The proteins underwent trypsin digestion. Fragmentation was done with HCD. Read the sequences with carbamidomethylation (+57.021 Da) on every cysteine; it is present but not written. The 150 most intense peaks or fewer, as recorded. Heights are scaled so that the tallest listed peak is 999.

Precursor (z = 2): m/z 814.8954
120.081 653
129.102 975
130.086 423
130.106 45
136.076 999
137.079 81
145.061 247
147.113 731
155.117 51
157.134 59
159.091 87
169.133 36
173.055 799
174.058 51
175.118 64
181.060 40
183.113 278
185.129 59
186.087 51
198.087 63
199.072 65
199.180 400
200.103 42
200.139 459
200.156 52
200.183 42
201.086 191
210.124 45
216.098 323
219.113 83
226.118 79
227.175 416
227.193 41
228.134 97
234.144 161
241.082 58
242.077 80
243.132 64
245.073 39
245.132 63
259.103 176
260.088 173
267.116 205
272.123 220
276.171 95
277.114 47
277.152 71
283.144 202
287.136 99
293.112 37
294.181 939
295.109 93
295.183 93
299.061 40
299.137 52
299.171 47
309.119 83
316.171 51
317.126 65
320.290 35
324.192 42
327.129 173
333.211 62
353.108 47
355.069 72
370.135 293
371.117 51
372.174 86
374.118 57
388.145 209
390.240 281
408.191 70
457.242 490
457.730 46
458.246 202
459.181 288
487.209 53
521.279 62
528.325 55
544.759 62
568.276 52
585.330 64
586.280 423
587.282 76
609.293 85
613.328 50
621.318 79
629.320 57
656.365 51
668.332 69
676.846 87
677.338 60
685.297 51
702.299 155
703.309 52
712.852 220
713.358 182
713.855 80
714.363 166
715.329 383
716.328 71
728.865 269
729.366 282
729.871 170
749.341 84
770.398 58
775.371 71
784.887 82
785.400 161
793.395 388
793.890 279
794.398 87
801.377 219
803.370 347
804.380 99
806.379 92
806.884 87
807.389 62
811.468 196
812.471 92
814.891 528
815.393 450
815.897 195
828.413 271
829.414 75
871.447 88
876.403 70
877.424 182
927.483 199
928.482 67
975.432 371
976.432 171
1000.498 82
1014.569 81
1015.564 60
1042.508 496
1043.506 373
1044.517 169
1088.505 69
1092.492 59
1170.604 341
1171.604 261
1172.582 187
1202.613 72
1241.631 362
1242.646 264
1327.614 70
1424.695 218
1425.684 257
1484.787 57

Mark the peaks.
120.081 is imm F | 129.102 is y1-H2O | 130.086 is y1-NH3 | 130.106 is y1-H2O+i | 136.076 is imm Y | 137.079 is imm Y+i | 145.061 is a1 | 147.113 is y1 | 173.055 is b1 | 174.058 is b1+i | 198.087 is SQ-H2O internal | 200.103 is QA internal | 200.139 is AK internal | 216.098 is SQ internal | 242.077 is b2-H2O | 243.132 is IE internal | 260.088 is b2 | 276.171 is y2-H2O | 277.152 is y2-NH3 | 287.136 is SQA internal | 293.112 is EY internal | 294.181 is y2 | 295.183 is y2+i | 370.135 is b3-H2O | 371.117 is b3-NH3 | 372.174 is IEE internal | 388.145 is b3 | 457.242 is y3 | 457.730 is b8^2 | 458.246 is y3+i | 459.181 is b4 | 568.276 is y4-H2O | 586.280 is y4 | 587.282 is y4+i | 621.318 is y10^2 | 676.846 is y11-NH3^2 | 702.299 is b6 | 703.309 is b6+i | 715.329 is y5 | 716.328 is y5+i | 728.865 is y12^2 | 729.366 is y12^2+i | 729.871 is y12^2+2i | 801.377 is b7 | 806.379 is prec-NH3^2 | 806.884 is prec-NH3^2+i | 807.389 is prec-NH3^2+2i | 814.891 is prec^2 | 815.393 is prec^2+i | 815.897 is prec^2+2i | 828.413 is y6 | 829.414 is y6+i | 927.483 is y7 | 928.482 is y7+i | 1042.508 is y8 | 1043.506 is y8+i | 1044.517 is y8+2i | 1170.604 is y9 | 1171.604 is y9+i | 1241.631 is y10

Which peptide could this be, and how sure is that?
[Carbamyl]-ESQAKDVIEEYFK
Certainty: 0.99
Other candidates: none close